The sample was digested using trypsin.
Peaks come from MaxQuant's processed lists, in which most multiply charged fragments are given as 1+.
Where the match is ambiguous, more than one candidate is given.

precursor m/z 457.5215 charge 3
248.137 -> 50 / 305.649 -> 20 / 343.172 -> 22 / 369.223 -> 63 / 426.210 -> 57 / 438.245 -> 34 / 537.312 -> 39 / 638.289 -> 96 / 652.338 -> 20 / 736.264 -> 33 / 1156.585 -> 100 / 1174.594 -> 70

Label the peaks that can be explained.
y(3): 369.22
b(3): 343.17
b(6): 736.26
y(4)-H3PO4: 438.25
y(5)-H3PO4: 537.31
y(6)-H3PO4: 652.34
b(4)-H3PO4: 426.21
b(6)-H3PO4: 638.29

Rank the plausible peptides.
RADT(ph)PDVS(ph)PPR
Probability correct: 99%